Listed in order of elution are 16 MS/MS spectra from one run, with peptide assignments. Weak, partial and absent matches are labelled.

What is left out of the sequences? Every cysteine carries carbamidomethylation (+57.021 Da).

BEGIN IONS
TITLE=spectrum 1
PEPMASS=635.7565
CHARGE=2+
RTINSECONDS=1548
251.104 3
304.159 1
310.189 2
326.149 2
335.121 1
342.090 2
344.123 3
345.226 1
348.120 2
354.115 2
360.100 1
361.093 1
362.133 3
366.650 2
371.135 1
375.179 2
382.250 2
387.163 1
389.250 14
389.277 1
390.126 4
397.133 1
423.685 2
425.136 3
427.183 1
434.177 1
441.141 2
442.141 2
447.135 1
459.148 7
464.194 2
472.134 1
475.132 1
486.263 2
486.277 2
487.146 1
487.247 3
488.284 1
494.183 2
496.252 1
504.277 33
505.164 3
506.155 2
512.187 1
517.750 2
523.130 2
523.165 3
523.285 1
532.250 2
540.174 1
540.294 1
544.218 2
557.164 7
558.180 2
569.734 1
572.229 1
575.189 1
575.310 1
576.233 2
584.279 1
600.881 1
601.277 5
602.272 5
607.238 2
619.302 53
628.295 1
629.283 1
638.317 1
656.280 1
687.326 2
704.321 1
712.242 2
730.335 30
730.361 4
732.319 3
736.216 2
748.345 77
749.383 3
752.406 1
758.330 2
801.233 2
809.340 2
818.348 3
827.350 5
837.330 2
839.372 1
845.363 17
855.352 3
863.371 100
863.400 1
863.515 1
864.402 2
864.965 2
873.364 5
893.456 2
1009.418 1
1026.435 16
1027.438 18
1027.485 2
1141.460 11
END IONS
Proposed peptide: EDYDEDDTLR
Est. probability: 99%
Backbone bonds with an ion: 7 of 9
Peak labels: 342.090 (int DED-H2O), 360.100 (int DED), 389.250 (y3), 390.126 (b3-H2O), 475.132 (int DEDD), 486.263 (y4-H2O), 487.247 (y4-NH3), 504.277 (y4), 523.165 (b4), 602.272 (y5-NH3), 619.302 (y5), 730.335 (y6-H2O), 748.345 (y6), 845.363 (y7-H2O), 863.371 (y7), 1026.435 (y8), 1027.438 (y8 M+1), 1141.460 (y9)

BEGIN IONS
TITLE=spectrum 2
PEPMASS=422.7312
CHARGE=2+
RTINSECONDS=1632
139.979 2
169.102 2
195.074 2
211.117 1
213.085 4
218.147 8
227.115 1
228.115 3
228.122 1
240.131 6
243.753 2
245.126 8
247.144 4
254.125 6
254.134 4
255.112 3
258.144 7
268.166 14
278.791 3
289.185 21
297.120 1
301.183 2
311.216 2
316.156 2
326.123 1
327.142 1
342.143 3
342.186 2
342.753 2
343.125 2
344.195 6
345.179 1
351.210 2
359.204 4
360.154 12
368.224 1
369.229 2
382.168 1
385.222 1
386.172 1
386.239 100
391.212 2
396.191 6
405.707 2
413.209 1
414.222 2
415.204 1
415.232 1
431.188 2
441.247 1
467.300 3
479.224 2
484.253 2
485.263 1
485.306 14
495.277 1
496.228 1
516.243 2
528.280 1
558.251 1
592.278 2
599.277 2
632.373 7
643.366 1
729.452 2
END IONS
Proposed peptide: DPFVPAAK
Est. probability: 99%
Backbone bonds with an ion: 5 of 7
Peak labels: 195.074 (b2-H2O), 213.085 (b2), 218.147 (y2), 245.126 (int PF), 247.144 (int FV), 268.166 (int VPA), 289.185 (y3), 342.143 (b3-H2O), 344.195 (int PFV), 360.154 (b3), 368.224 (y4-H2O), 386.239 (y4), 414.222 (precursor-NH3^2), 415.232 (int FVPA), 441.247 (int PFVP), 485.306 (y5), 632.373 (y6)

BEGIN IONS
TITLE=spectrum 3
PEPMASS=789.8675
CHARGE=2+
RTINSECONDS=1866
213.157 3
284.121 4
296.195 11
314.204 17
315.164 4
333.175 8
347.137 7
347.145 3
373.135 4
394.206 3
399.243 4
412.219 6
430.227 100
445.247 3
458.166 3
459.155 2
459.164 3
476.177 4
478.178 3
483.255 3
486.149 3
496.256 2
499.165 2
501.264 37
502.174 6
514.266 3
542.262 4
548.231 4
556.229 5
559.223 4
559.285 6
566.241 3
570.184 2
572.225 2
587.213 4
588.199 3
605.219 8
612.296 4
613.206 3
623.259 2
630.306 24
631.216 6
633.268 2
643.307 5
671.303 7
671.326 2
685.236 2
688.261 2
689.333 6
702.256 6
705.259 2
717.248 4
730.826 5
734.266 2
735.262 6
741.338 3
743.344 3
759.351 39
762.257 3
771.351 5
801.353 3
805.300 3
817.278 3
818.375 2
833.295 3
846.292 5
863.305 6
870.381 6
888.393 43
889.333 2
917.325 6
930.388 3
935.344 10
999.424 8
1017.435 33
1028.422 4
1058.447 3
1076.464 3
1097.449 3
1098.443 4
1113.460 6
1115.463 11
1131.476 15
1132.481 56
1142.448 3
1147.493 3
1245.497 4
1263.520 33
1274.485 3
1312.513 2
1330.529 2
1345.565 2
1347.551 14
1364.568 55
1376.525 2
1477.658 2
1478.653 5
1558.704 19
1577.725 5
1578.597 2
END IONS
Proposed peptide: VITM[Oxidation]TEEEEAPEGK
Est. probability: 99%
Backbone bonds with an ion: 9 of 13
Peak labels: 213.157 (b2), 284.121 (int PEG), 296.195 (b3-H2O), 314.204 (b3), 315.164 (y3-H2O), 333.175 (y3), 412.219 (y4-H2O), 430.227 (y4), 483.255 (y5-H2O), 501.264 (y5), 612.296 (y6-H2O), 630.306 (y6), 633.268 (y11^2), 741.338 (y7-H2O), 759.351 (y7), 870.381 (y8-H2O), 888.393 (y8), 999.424 (y9-H2O), 1017.435 (y9), 1131.476 (b10-H2O)

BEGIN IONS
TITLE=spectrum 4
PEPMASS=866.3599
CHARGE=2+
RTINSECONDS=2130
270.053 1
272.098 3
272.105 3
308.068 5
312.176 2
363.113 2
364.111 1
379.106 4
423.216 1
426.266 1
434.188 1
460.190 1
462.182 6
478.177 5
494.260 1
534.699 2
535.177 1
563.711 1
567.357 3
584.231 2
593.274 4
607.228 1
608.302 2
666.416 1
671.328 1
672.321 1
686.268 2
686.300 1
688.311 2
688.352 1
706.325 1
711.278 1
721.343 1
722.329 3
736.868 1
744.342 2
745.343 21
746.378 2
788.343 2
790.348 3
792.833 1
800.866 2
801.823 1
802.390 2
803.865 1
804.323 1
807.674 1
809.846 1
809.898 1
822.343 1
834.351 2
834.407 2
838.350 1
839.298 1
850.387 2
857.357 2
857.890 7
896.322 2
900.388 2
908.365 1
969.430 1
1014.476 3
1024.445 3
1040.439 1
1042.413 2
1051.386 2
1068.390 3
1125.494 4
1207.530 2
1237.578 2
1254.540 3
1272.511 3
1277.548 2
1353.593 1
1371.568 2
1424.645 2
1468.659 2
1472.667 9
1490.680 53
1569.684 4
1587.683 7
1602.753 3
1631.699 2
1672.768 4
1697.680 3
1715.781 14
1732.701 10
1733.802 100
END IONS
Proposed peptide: M[Oxidation]CAVETGMNNNAFEK
Est. probability: 90%
Backbone bonds with an ion: 11 of 14
Peak labels: 308.068 (b2), 379.106 (b3), 423.216 (y3), 478.177 (b4), 494.260 (y4), 607.228 (b5), 608.302 (y5), 722.329 (y6), 792.833 (y14^2), 834.351 (precursor-CH4SO^2), 857.357 (precursor-H2O^2), 896.322 (b8), 1024.445 (y9), 1125.494 (y10), 1254.540 (y11), 1353.593 (y12), 1424.645 (y13)

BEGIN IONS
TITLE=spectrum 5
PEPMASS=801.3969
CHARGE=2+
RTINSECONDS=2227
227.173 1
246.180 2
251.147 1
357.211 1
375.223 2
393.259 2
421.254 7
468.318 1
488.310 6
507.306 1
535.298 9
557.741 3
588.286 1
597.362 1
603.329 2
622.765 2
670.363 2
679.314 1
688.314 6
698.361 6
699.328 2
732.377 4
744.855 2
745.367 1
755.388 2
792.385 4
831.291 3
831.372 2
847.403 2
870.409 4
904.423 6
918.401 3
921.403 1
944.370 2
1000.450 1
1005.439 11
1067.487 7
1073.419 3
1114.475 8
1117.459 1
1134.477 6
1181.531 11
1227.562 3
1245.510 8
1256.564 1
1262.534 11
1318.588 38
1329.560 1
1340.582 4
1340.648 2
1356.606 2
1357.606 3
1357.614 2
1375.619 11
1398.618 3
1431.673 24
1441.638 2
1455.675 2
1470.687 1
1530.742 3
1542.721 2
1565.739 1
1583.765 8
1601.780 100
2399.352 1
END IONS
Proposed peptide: AVLHNYGDEDLEVK
Est. probability: 99%
Backbone bonds with an ion: 13 of 13
Peak labels: 246.180 (y2), 251.147 (int LH), 357.211 (y3-H2O), 375.223 (y3), 393.259 (a4), 421.254 (b4), 488.310 (y4), 507.306 (a5), 535.298 (b5), 557.741 (b10^2), 603.329 (y5), 670.363 (a6), 698.361 (b6), 732.377 (y6), 755.388 (b7), 792.385 (precursor-H2O^2), 847.403 (y7), 870.409 (b8), 904.423 (y8), 1067.487 (y9), 1114.475 (b10), 1181.531 (y10), 1227.562 (b11), 1318.588 (y11), 1356.606 (b12), 1357.606 (b12 M+1), 1357.614 (b12 M+1), 1431.673 (y12), 1455.675 (b13), 1530.742 (y13), 1601.780 (precursor)
Looks chimeric with: ILLQESSDQEFHR, charge 2, m/z 801.40; its peaks: 227.173 (b2), 468.318 (b4), 588.286 (y4), 597.362 (b5), 831.372 (y6), 918.401 (y7), 1005.439 (y8), 1134.477 (y9), 1262.534 (y10), 1375.619 (y11)

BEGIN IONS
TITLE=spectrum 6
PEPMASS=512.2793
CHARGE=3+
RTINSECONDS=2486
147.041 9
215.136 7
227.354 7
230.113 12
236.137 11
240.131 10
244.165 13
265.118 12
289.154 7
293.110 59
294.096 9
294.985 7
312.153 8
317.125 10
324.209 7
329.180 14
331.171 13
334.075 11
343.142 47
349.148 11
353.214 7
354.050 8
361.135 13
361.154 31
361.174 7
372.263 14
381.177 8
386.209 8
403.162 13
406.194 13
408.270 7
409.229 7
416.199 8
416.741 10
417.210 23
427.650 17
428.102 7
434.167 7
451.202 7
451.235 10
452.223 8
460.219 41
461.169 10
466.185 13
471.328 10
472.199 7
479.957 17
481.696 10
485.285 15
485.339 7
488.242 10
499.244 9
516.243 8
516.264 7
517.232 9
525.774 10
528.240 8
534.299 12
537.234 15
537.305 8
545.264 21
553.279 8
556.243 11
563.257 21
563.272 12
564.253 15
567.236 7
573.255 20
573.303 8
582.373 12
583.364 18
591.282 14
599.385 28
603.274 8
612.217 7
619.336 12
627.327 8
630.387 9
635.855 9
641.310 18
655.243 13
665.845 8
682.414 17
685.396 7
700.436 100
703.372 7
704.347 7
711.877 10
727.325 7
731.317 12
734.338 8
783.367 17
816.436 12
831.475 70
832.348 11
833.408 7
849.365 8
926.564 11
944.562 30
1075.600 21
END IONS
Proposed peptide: LGQYEIMTQVKPK
Est. probability: 99%
Backbone bonds with an ion: 8 of 12
Peak labels: 244.165 (y2), 329.180 (int TQV), 343.142 (int MTQ-H2O), 349.148 (int GQY), 361.154 (int MTQ), 372.263 (y3), 460.219 (int MTQV), 471.328 (y4), 537.234 (int YEIM), 537.305 (y9^2), 591.282 (b5), 599.385 (y5), 682.414 (y6-H2O), 700.436 (y6), 831.475 (y7), 926.564 (y8-H2O), 944.562 (y8)

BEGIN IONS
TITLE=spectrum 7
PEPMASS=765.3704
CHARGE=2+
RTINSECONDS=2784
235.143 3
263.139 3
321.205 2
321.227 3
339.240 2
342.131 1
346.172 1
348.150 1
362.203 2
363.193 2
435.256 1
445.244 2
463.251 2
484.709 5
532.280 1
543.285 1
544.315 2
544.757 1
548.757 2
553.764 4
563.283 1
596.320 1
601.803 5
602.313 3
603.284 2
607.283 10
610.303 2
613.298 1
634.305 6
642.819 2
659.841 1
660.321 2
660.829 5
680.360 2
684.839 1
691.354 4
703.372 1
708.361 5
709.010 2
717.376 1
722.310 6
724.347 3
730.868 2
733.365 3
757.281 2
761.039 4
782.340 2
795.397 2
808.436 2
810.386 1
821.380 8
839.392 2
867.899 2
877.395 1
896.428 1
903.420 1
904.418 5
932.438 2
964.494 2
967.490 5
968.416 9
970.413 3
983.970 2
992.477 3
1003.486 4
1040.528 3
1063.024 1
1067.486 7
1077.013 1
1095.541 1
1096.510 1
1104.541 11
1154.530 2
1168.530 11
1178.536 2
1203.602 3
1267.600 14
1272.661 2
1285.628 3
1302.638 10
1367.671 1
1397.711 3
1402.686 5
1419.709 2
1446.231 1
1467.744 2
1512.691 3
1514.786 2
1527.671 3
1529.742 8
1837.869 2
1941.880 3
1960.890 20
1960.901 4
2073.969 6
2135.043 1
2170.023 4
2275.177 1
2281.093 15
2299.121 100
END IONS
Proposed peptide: YVVTVM[Oxidation]VDPM[Oxidation]STR
Est. probability: 99%
Backbone bonds with an ion: 8 of 12
Peak labels: 235.143 (a2), 263.139 (b2), 346.172 (y3-NH3), 362.203 (b3), 363.193 (y3), 435.256 (a4), 445.244 (b4-H2O), 463.251 (b4), 484.709 (y8^2), 543.285 (y5-CH4SO), 544.315 (b5-H2O), 607.283 (y5), 634.305 (y11^2), 691.354 (b6-H2O), 722.310 (y6), 733.365 (precursor-CH4SO^2), 808.436 (b7), 821.380 (y7), 904.418 (y8-CH4SO), 968.416 (y8), 1003.486 (y9-CH4SO), 1067.486 (y9), 1168.530 (y10), 1203.602 (y11-CH4SO), 1267.600 (y11)

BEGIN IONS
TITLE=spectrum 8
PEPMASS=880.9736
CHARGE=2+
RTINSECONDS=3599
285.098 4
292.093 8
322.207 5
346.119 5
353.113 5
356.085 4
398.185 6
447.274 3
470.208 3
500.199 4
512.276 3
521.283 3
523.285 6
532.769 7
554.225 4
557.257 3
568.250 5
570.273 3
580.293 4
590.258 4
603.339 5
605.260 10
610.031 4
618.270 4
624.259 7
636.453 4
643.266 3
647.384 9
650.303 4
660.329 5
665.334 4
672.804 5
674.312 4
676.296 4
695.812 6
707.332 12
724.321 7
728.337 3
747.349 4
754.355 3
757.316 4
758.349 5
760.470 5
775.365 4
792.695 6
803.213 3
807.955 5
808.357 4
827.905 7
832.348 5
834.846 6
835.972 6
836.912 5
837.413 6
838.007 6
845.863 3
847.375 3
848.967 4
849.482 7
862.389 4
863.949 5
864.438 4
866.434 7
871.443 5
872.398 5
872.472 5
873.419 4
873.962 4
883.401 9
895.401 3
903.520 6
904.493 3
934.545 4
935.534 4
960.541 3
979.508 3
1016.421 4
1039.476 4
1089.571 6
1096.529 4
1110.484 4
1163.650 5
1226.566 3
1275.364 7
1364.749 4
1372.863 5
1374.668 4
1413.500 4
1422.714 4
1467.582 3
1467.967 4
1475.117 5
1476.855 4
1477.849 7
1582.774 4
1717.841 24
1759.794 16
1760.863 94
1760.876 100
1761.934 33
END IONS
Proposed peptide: M[Oxidation]HLLSTQSSIPYVLR
Est. probability: 90%
Backbone bonds with an ion: 7 of 14
Peak labels: 285.098 (b2), 398.185 (b3), 447.274 (b4-CH4SO), 523.285 (y9-NH3^2), 580.293 (b5-H2O), 647.384 (y5), 760.470 (y6), 848.967 (precursor-CH4SO^2), 872.472 (precursor-NH3^2), 934.545 (y8), 1096.529 (b10-H2O), 1163.650 (y10), 1374.668 (b12), 1476.855 (y13), 1477.849 (y13 M+1)

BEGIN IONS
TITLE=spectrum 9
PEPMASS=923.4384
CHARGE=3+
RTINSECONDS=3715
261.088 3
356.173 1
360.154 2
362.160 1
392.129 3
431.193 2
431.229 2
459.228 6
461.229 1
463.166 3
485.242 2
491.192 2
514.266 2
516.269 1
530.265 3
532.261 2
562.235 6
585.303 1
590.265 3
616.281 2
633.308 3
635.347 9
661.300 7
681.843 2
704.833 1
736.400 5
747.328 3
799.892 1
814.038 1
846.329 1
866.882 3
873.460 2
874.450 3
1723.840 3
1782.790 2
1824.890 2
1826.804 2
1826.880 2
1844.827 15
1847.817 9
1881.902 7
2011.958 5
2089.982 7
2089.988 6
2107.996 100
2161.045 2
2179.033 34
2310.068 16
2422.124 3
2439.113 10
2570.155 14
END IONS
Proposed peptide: VVMEMAPEGTQYASSSQVHTPLSYR
Est. probability: 90%
Backbone bonds with an ion: 11 of 24
Peak labels: 261.088 (int ME), 392.129 (int MEM), 431.229 (a4), 459.228 (b4), 463.166 (int MEMA), 585.303 (y10-H2O^2), 590.265 (b5), 633.308 (a6), 635.347 (y5), 661.300 (b6), 736.400 (y6), 873.460 (y7), 1723.840 (y15), 1824.890 (y16), 1881.902 (y17), 2089.988 (y19-H2O), 2107.996 (y19), 2161.045 (y20-H2O), 2179.033 (y20), 2310.068 (y21), 2439.113 (y22), 2570.155 (y23)

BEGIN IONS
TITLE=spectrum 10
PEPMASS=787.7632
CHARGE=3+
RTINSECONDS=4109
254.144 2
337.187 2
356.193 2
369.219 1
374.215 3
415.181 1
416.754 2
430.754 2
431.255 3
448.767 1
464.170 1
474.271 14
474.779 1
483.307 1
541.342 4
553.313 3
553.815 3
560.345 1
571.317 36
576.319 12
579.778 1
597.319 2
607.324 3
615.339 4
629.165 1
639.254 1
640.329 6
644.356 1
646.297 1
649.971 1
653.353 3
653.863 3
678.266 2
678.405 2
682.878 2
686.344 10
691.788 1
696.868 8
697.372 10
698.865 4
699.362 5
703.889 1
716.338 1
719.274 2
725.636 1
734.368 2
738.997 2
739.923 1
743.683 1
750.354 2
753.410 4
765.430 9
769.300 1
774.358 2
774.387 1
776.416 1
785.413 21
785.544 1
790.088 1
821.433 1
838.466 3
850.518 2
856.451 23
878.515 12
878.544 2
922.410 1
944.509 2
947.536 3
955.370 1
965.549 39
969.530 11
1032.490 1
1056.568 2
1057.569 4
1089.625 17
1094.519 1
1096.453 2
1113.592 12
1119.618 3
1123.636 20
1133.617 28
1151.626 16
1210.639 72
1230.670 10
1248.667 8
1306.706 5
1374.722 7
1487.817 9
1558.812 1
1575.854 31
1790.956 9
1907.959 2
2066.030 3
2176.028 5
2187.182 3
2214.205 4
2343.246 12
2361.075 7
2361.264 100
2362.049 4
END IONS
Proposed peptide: RVVVSHSLSWPGSLAVDPIGER
Est. probability: 99%
Backbone bonds with an ion: 16 of 21
Peak labels: 374.215 (b7-H2O^2), 430.754 (b8-H2O^2), 431.255 (b8-NH3^2), 474.271 (y4), 541.342 (b5), 553.313 (y5-H2O), 571.317 (y5), 576.319 (b10^2), 597.319 (y12-NH3^2), 644.356 (b12-H2O^2), 653.353 (b12^2), 678.405 (b6), 686.344 (y6), 696.868 (b13^2), 697.372 (b13^2 M+1), 698.865 (y13^2), 699.362 (y13^2 M+1), 753.410 (b14^2), 765.430 (b7), 785.413 (y7), 838.466 (b16^2), 850.518 (a8), 856.451 (y8), 878.515 (b8), 944.509 (b18^2), 947.536 (b9-H2O), 965.549 (b9), 969.530 (y9), 1056.568 (y10), 1113.592 (y11), 1123.636 (a10), 1133.617 (b10-H2O), 1151.626 (b10), 1210.639 (y12), 1230.670 (b11-H2O), 1248.667 (b11), 1374.722 (b13-H2O), 1487.817 (b14-H2O), 1790.956 (b17), 1907.959 (y18), 2187.182 (b21), 2361.264 (precursor)

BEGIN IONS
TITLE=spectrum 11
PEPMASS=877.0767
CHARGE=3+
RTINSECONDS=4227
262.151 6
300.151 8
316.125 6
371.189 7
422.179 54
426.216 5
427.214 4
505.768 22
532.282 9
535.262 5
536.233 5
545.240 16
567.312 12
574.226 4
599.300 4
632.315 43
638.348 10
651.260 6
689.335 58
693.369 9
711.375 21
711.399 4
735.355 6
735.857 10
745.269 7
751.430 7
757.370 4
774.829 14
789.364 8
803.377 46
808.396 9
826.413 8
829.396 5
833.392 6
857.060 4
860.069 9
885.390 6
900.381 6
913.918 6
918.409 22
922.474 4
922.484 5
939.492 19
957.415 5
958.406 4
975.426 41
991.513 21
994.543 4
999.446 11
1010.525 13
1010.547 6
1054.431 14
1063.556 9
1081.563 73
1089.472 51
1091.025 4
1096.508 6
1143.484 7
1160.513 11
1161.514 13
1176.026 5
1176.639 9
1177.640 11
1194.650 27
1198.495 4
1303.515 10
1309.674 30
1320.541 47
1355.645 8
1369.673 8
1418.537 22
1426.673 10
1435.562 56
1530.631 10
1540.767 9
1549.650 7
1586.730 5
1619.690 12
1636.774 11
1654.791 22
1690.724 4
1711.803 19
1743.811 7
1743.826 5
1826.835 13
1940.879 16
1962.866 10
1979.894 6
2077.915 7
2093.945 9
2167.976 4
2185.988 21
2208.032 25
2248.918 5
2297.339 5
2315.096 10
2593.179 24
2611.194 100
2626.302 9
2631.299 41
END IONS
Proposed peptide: EWKPAVDLAAIDCANGDNGPICSR
Est. probability: 99%
Backbone bonds with an ion: 19 of 23
Peak labels: 262.151 (y2), 316.125 (b2), 371.189 (int DLAA), 422.179 (y3), 426.216 (b3-H2O), 505.768 (b9^2), 532.282 (b10-H2O^2), 535.262 (y4), 536.233 (y10-H2O^2), 545.240 (y10^2), 567.312 (int PAVDLA), 632.315 (y5), 689.335 (y6), 693.369 (b6-H2O), 711.375 (b6), 735.355 (b13^2), 735.857 (b13^2 M+1), 774.829 (y14^2), 803.377 (y7), 808.396 (b7-H2O), 826.413 (b7), 913.918 (b17^2), 918.409 (y8), 922.474 (b8-NH3), 939.492 (b8), 957.415 (y9-H2O), 958.406 (y9-NH3), 975.426 (y9), 999.446 (b19^2), 1010.525 (b9), 1063.556 (b10-H2O), 1081.563 (b10), 1089.472 (y10), 1143.484 (y11-NH3), 1160.513 (y11), 1161.514 (y11 M+1), 1176.026 (b22-NH3^2), 1176.639 (b11-H2O), 1177.640 (b11-H2O M+1), 1194.650 (b11), 1303.515 (y12-NH3), 1309.674 (b12), 1320.541 (y12), 1418.537 (y13-NH3), 1435.562 (y13), 1530.631 (y14-H2O), 1619.690 (y15), 1636.774 (b15-H2O), 1654.791 (b15), 1690.724 (y16), 1711.803 (b16), 1826.835 (b17), 1940.879 (b18), 1979.894 (b19-H2O), 2077.915 (b20-NH3), 2167.976 (y21-H2O), 2185.988 (y21), 2208.032 (b21)

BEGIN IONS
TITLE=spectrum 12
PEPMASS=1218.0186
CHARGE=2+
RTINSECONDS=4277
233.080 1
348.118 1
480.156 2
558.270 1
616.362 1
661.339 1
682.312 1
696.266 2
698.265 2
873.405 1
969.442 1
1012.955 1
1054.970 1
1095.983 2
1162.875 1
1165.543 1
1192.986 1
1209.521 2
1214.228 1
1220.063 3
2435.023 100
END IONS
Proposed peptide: SCYSPTPLFSEDTCENMLQR
Est. probability: 60%
Peak labels: 480.156 (b4-H2O), 661.339 (y5), 696.266 (b6), 969.442 (y16^2), 1012.955 (y17^2), 1209.521 (precursor-NH3^2), 2435.023 (precursor)

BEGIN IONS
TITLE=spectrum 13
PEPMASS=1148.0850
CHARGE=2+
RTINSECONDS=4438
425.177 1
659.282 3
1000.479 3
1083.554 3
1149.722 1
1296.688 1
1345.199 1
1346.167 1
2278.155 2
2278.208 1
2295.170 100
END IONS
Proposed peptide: DATHAYLEVIVPEQFAQHVK
Est. probability: 60%
Peak labels: 425.177 (b4), 659.282 (b6), 1000.479 (b9), 1083.554 (y9), 2295.170 (precursor)

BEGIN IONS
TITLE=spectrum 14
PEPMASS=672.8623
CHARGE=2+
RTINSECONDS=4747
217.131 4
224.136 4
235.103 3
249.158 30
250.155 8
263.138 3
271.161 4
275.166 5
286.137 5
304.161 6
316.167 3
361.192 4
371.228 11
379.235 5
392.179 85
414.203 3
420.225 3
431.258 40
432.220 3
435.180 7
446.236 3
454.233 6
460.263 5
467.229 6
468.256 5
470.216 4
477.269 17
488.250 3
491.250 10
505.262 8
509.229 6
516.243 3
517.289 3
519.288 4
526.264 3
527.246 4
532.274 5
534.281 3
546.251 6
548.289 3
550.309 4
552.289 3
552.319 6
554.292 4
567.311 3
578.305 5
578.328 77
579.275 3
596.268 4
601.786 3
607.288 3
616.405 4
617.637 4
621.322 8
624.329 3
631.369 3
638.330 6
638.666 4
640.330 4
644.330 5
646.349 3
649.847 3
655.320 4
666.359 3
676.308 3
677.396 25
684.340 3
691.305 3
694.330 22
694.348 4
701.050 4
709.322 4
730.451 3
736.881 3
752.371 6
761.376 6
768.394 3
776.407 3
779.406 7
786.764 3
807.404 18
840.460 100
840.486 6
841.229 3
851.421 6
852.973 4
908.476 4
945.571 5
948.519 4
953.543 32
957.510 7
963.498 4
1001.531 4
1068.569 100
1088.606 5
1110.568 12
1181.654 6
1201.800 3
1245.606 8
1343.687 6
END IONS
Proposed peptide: YLDIYVFGVGAK
Est. probability: 99%
Backbone bonds with an ion: 8 of 11
Peak labels: 249.158 (a2), 263.138 (int YV), 275.166 (y3), 392.179 (b3), 431.258 (y5), 467.229 (int YVFG), 477.269 (y9^2), 491.250 (int DIYV), 505.262 (b4), 578.328 (y6), 677.396 (y7), 840.460 (y8), 953.543 (y9), 1068.569 (y10), 1181.654 (y11)

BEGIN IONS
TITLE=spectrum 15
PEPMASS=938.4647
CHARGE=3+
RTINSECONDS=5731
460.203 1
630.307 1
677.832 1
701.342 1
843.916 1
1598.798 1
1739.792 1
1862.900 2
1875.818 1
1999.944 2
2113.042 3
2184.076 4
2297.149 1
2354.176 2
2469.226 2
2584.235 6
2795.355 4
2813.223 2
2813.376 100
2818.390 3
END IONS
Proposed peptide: TKDDGIALFICNLHSEAESASFIFK
Est. probability: 90%
Backbone bonds with an ion: 9 of 24
Peak labels: 460.203 (b4), 630.307 (b6), 701.342 (b7), 1598.798 (b14), 1739.792 (y15), 1999.944 (y17), 2113.042 (y18), 2184.076 (y19), 2297.149 (y20), 2354.176 (y21), 2469.226 (y22), 2584.235 (y23), 2813.376 (precursor)

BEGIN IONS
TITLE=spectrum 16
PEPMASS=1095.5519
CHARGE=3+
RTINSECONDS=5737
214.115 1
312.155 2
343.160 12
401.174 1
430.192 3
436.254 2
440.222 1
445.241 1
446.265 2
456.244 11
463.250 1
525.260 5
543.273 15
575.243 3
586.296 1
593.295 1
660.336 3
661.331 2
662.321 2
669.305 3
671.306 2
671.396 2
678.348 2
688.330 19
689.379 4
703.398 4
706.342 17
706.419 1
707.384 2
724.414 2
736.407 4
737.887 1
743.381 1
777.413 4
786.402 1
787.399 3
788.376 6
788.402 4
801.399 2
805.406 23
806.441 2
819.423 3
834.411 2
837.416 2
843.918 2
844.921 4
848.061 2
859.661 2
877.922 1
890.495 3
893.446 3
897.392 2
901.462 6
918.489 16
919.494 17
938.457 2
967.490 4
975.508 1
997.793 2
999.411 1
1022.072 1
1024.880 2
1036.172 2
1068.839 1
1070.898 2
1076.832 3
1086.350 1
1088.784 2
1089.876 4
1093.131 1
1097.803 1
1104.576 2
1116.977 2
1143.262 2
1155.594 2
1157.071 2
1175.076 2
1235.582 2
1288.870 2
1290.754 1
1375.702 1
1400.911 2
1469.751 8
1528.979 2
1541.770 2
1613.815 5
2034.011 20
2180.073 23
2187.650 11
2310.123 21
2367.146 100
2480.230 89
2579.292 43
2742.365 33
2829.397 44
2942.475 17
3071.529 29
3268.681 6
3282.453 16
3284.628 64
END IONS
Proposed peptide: NVELSYVIGEFTFVDTPQIYEHGSIIEGK
Est. probability: 99%
Backbone bonds with an ion: 14 of 28
Peak labels: 214.115 (b2), 343.160 (b3), 446.265 (y4), 456.244 (b4), 463.250 (int LSYV), 525.260 (b5-H2O), 543.273 (b5), 678.348 (y12-H2O^2), 688.330 (b6-H2O), 703.398 (y7), 706.342 (b6), 777.413 (a7), 786.402 (y14^2), 787.399 (b7-H2O), 788.376 (b7-NH3), 805.406 (b7), 843.918 (y15^2), 890.495 (a8), 893.446 (y16^2), 901.462 (b8-NH3), 918.489 (b8), 919.494 (b8 M+1), 975.508 (b9), 1089.876 (precursor-NH3^3), 1175.076 (y21-H2O^2), 2034.011 (y18), 2310.123 (y20), 2367.146 (y21), 2480.230 (y22), 2579.292 (y23), 2742.365 (y24), 2829.397 (y25), 2942.475 (y26), 3071.529 (y27), 3284.628 (precursor)

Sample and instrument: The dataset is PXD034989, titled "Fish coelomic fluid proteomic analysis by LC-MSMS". Digestion of the proteins employed trypsin. Data were collected on timsTOF Pro.